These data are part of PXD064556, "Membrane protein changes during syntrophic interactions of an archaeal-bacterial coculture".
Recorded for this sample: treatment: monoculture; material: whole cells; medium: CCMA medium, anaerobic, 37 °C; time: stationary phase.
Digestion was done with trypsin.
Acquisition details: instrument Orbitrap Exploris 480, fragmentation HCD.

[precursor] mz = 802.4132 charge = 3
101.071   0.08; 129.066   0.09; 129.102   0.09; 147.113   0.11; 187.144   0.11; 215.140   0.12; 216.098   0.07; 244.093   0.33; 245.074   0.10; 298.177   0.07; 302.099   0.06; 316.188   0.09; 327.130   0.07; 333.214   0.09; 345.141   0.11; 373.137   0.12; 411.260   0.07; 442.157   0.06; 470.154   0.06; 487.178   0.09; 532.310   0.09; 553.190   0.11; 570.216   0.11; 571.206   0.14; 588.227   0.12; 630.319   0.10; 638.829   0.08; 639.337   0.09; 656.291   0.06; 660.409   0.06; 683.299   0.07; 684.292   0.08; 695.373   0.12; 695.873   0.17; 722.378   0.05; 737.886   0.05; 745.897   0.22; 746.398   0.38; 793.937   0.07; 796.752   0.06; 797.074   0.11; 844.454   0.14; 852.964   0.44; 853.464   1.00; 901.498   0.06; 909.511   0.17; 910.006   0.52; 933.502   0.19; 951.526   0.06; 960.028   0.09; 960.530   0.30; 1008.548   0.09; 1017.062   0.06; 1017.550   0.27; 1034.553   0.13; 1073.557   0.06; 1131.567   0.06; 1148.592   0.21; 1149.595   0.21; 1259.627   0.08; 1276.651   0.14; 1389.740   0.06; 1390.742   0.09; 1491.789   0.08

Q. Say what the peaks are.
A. 852.964 y16(2+), 746.398 y14(2+) M+1, 244.093 b3, 745.897 y14(2+), 1149.595 y11 M+1, 1148.592 y11, 933.502 y9, 909.511 y17(2+), 695.873 y13(2+) M+1, 571.206 b6-NH3, 1276.651 y12, 844.454 y16-NH3(2+), 1034.553 y10, 588.227 b6, 373.137 b4, 695.373 y13(2+), 215.140 internal TI, 570.216 b6-H2O, 345.141 a4, 147.113 y1, 187.144 internal TI-CO, 630.319 y12-NH3(2+), 316.188 y3-NH3, 129.102 y1-H2O, 333.214 y3, 487.178 b5, 532.310 y5, 960.028 y18(2+), 129.066 b2, 1390.742 y13 M+1, 638.829 y12(2+), 1259.627 y12-NH3, 684.292 b7-NH3, 101.071 a2, 683.299 b7-H2O, 216.098 a3, 1389.740 y13, 302.099 internal GDE, 1131.567 y11-NH3, 470.154 b5-NH3, 660.409 y6

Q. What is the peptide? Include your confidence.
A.
#1 AGDENTITLTLQNTGSEKAQSVK: 99%